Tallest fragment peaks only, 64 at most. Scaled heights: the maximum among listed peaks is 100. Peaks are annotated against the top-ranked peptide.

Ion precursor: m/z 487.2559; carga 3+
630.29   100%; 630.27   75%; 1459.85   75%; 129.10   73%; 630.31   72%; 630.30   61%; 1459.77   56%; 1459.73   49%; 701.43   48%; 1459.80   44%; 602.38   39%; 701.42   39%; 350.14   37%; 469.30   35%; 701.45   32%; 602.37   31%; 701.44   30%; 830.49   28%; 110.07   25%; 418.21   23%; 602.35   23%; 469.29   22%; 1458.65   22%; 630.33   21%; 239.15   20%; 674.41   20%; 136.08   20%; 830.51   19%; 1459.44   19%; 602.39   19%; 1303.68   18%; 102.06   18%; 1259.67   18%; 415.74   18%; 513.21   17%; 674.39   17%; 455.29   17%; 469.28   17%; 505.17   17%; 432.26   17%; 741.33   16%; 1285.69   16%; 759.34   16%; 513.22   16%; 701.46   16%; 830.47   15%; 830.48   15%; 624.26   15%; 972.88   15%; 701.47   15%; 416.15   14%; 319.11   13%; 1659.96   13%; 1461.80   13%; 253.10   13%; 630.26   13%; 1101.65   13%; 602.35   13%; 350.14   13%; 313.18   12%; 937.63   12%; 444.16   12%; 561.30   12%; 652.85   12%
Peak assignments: 418.21 = y3, 630.29 = y5, 759.34 = y6, 1303.68 = y11, 602.37 = b6, 701.43 = b7, 830.48 = b8, 415.74 = b8^2, 741.33 = y6-H2O, 129.10 = a2, 350.14 = int(PDH), 432.26 = int(KGFV), 513.21 = int(PDHY), 110.07 = Imm-H
Plausible peptides: {"GVIKGFVEPDHYV": "90%"}
Modified residues: none
Calculated mass: 1458.7507 Da
Error: -3.3 ppm
Explained intensity: 27%
Source protein: Transferrin receptor protein 1 (TFRC, P02786)
Precursor neutral mass: 1458.746 Da
Stretches of unproven order: G1-V2, I3-F6, P9-D10, H11-V13

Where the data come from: organism=Homo sapiens. Conditions of this sample: run type: fraction series; strain: IHW09072; material: HLA-homozygous B lymphoblastoid cells; medium: RPMI with 15% fetal bovine serum and sodium pyruvate; extract: HLA-DQ-bound peptides (SPVL3 antibody affinity eluate); fraction: RP-HPLC fraction 22. Proteolytic digestion was not part of the sample preparation. Acquired on TripleTOF 5600.